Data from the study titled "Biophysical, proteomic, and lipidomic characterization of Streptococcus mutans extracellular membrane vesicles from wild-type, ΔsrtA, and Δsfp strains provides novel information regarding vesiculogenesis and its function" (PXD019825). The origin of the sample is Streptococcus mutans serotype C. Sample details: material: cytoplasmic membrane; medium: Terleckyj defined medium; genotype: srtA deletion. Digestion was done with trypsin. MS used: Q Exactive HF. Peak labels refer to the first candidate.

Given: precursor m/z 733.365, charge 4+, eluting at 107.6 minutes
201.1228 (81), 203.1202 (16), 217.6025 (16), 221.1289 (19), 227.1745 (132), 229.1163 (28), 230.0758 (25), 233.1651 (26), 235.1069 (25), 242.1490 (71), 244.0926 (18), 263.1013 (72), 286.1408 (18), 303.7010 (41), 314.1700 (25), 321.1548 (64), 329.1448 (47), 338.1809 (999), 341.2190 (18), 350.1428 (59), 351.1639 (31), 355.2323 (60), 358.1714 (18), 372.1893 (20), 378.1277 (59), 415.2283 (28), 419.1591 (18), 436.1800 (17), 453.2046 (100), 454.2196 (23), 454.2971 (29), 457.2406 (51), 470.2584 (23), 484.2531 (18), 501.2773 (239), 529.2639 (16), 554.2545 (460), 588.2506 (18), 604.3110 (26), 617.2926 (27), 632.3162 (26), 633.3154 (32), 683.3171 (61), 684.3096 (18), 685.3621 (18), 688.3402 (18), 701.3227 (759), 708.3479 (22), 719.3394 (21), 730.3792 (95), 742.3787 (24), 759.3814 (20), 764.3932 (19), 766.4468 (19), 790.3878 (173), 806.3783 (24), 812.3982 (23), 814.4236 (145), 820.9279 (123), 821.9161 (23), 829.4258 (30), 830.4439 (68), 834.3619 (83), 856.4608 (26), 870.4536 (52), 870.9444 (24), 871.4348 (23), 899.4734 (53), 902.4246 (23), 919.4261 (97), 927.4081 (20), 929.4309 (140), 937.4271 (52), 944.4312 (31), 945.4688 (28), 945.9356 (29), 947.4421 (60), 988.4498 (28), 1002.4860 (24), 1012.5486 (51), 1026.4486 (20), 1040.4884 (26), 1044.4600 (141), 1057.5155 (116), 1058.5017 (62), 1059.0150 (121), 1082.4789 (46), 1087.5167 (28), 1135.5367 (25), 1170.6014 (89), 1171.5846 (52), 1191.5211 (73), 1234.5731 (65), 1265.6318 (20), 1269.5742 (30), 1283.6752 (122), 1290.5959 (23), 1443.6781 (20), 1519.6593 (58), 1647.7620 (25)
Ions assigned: y2 at 338.18 | y3 at 453.20 | y4 at 554.25 | y5 at 701.32 | y5++ at 351.16 | y7 at 929.43 | y8 at 1044.46 | y9 at 1191.52 | y10 at 1290.60 | y12 at 1519.66 | y13 at 1647.76 | b2 at 227.17 | b3 at 355.23 | b4 at 470.26 | b7 at 814.42 | b9 at 1057.52 | b9++ at 529.26 | b10 at 1170.60 | b11 at 1283.68 | b14++ at 820.93 | b15++ at 870.45 | b18++ at 1059.02 | y2-NH3 at 321.15 | y3-NH3 at 436.18 | y5-H2O at 683.32 | y8-H2O at 1026.45 | b9-NH3 at 1040.49 | int DL-CO at 201.12 | int DL at 229.12 | int ND at 230.08 | int FD-CO at 235.11 | int LQ at 242.15 | int QD at 244.09 | int FD at 263.10 | int NDV at 329.14 | int KND at 358.17 | int QDK at 372.19 | int FDD at 378.13 | int KNDV at 457.24
Candidate: ILQDKSEQDLLKNDVFDDLFTDYR
Est. probability: 0.99
Molecular formula: C130H200N32O45 | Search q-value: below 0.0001 | From protein: ATP-dependent helicase/nuclease subunit A (addA, Q8DT76) | Position in protein: 149-172 | Precursor neutral mass: 2929.431 Da
Probably mixed in: M(ox)VDGVVLVVDAYEGTMPQTR [z=3] - b4 at 419.16 | y4 at 501.28 | b6 at 617.29 | y5 at 632.32 | b7 at 730.38 | y7 at 790.39 | y8 at 919.43